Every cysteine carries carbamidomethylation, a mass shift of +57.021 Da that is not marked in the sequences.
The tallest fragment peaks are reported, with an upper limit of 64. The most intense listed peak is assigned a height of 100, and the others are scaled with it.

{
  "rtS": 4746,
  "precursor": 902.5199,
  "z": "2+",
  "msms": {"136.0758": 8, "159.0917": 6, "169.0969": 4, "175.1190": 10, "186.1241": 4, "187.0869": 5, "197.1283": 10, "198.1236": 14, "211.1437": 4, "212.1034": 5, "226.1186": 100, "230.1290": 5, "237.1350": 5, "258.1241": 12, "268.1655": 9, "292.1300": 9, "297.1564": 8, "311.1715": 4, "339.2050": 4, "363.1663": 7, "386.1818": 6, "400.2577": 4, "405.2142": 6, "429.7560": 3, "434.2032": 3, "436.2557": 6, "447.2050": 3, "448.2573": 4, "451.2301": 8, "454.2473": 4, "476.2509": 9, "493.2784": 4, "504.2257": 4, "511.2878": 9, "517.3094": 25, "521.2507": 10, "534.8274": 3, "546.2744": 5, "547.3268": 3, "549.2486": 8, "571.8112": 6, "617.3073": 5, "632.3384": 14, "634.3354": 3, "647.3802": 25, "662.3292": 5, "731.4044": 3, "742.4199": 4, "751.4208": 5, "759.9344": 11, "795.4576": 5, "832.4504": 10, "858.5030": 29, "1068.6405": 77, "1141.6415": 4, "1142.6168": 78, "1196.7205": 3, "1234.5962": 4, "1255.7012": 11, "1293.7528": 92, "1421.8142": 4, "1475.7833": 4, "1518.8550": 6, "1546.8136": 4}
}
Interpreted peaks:
y_1	175.12
y_5	547.33
y_8	858.50
y_8^2+	429.76
y_10	1068.64
y_10^2+	534.83
y_12	1293.75
y_12^2+	647.38
y_13	1421.81
y_14	1518.86
y_14^2+	759.93
y_15^2+	795.46
b_5	511.29
y_14-NH3^2+	751.42
b_2-H2O	197.13
b_3-H2O	268.17
b_5-H2O	493.28
int. APQ	297.16
int. QPL	339.21
int. PQPL	436.26
int. PQPQ	451.23
Ranked matches: {"LTAPQPQPLPTLTSALR": 0.99}
Mods: none
Formula: C81H138N22O24
Monoisotopic mass: 1803.0254 Da
Intensity explained: 43%
Cleavages seen: 8 of 16
From protein: Conserved domain protein (MXAN_1193, Q1DD21)
Position in protein: 279-295
Species: Myxococcus xanthus
Measured neutral mass: 1803.025 Da
Residues whose order the peaks leave open: L1-T2, P6-Q7, P8-L9, P10-L12, T13-L16

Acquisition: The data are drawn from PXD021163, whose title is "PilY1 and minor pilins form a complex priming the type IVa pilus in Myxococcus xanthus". The sample under study is from Myxococcus xanthus DK 1622. Conditions of this sample: strain: DK1622 derivative. Digestion: trypsin. Recorded on Q Exactive.